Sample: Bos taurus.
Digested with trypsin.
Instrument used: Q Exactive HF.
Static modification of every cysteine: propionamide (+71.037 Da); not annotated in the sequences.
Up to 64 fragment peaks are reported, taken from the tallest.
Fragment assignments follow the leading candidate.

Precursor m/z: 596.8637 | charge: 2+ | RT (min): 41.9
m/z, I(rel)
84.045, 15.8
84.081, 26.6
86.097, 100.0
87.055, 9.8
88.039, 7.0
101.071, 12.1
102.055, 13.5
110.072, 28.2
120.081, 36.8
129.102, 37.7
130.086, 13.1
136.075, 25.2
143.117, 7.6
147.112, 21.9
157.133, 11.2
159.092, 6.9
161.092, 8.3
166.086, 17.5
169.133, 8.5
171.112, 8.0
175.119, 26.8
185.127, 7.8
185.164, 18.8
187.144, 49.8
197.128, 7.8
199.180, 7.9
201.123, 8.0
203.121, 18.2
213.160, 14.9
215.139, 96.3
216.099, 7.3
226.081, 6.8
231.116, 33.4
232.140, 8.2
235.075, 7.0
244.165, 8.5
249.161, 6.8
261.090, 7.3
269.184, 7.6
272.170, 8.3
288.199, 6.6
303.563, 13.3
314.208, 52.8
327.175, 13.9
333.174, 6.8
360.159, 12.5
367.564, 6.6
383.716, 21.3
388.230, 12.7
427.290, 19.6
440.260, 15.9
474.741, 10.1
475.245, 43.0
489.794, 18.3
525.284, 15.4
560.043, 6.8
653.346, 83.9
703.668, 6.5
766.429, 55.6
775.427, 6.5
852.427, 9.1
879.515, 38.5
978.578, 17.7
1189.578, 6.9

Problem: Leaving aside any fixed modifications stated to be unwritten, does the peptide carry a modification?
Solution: Negative.

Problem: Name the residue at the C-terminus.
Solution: R, arginine.

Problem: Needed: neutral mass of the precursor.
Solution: Take the m/z, subtract 1.00728, multiply what remains by 2, and you get 1191.713 Da.

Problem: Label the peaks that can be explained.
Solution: 86.097 = imm L/I, 110.072 = imm H, 143.117 = LG-CO internal, 171.112 = LG internal, 175.119 = y1, 185.164 = LV-CO internal, 187.144 = a2, 197.128 = b2-H2O, 213.160 = LV internal, 215.139 = b2, 232.140 = y2, 314.208 = b3, 327.175 = y7++, 383.716 = y8++, 388.230 = y4, 427.290 = b4, 440.260 = y9++, 489.794 = y10++, 525.284 = y5, 653.346 = y7, 766.429 = y8, 879.515 = y9, 978.578 = y10

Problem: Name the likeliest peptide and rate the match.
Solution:
1. TLVLLGAHGVGR	99%

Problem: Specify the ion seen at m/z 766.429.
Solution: The annotation at m/z 766.429 is y8, which stands for the last 8 residues (LGAHGVGR), charge 1+.

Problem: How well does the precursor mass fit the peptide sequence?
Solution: Calculation gives m/z 596.8617, hence an error of +3.4 ppm.

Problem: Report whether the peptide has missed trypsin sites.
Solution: No.